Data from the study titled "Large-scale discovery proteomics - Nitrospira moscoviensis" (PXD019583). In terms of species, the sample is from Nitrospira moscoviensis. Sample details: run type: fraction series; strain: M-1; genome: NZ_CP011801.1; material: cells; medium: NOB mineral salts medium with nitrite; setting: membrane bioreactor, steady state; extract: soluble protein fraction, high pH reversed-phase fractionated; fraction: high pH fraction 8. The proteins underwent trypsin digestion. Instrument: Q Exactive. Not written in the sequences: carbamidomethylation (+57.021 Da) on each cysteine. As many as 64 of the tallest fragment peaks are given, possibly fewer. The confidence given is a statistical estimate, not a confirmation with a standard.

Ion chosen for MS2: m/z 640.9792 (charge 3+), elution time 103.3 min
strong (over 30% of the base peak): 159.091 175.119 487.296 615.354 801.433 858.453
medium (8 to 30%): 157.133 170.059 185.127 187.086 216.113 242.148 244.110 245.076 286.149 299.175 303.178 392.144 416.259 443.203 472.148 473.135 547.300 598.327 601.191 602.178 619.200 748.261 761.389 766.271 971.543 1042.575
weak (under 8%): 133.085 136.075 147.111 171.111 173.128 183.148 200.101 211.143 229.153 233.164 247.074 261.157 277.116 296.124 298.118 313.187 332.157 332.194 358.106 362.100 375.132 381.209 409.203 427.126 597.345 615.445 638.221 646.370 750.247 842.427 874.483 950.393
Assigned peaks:
175.119 y1 +R
303.178 y2 +Q
416.259 y3 +I
487.296 y4 +A
615.354 y5 +Q
801.433 y6 +W
858.453 y7 +G
971.543 y8 +L
1042.575 y9 +A
375.132 b3 +QDM
619.200 b5 +DE
766.271 b6 +F
950.393 b8 +LA
286.149 y2-NH3
598.327 y5-NH3
358.106 b3-NH3
472.148 b4-H2O
473.135 b4-NH3
601.191 b5-H2O
602.178 b5-NH3
748.261 b6-H2O
157.133 int. LA-CO
171.111 int. LG
185.127 int. LA
200.101 int. QA
233.164 int. FL-CO
242.148 int. IQ
245.076 int. DE
247.074 int. DM
261.157 int. FL
277.116 int. EF
313.187 int. QAI
332.194 int. FLA
362.100 int. DMD
392.144 int. DEF
443.203 int. GWQA
159.091 imm W
Ranked matches:
* QDMDEFLALGWQAIQR (0.99)
PTMs: none; Molecular formula: C85H129N23O26S; Monoisotopic mass: 1919.9200 Da; Precursor mass error: -2.2 ppm; Explained intensity: 77%; Backbone bonds with an ion: 12 of 15; Protein: Ribonuclease PH (rph, A0A0K2GCU8); Residues: 219-234; Protein's organism: Nitrospira moscoviensis; Residues whose order the peaks leave open: Q1-M3, D4-E5